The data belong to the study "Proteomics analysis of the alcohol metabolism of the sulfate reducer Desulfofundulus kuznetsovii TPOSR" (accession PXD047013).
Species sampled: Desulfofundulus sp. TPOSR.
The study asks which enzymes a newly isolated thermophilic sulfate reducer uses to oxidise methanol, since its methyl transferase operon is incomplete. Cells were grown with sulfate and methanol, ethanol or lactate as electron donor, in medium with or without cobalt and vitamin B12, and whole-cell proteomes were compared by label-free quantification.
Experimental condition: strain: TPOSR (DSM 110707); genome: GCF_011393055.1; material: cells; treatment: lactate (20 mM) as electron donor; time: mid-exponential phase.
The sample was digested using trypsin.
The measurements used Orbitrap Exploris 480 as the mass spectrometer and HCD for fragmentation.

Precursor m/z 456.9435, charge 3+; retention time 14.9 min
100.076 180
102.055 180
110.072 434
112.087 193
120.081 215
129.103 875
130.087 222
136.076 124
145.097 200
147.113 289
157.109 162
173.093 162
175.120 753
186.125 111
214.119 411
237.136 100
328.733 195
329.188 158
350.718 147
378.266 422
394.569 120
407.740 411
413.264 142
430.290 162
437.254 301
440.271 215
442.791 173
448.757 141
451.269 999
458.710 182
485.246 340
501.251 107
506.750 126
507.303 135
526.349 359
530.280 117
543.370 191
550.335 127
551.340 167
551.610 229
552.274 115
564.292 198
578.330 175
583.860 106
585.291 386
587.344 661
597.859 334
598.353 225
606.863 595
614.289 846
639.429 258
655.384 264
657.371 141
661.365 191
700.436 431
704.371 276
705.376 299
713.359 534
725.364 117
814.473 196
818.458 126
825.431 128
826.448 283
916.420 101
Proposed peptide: RQAEEVLLVRR (confident)
Modifications: none | Molecular formula: C58H105N21O17 | Share of listed intensity explained: 43% | Bond coverage: 8 of 10 | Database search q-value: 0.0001 | Protein: Antitoxin of toxin-antitoxin, RelE / RelB, TA system (SAMN02745219_03223, A0A1M6LSC9) | Precursor neutral mass: 1367.809 Da | Order taken from the database: Q2-A3, V9-R10
Peaks accounted for: 102.055 is Imm-E | 112.087 is Imm-R-NH3 | 157.109 is y(1)-H2O | 175.120 is y(1) | 328.733 is y(5)²⁺ | 378.266 is y(6)²⁺ | 413.264 is y(3)-NH3 | 430.290 is y(3) | 442.791 is y(7)²⁺ | 451.269 is precursor-NH3³⁺ | 485.246 is b(4) | 507.303 is y(8)²⁺ | 526.349 is y(4)-NH3 | 543.370 is y(4) | 597.859 is b(10)²⁺ | 598.353 is y(10)-NH3²⁺ | 606.863 is y(10)²⁺ | 614.289 is b(5) | 639.429 is y(5)-NH3 | 713.359 is b(6) | 826.448 is b(7)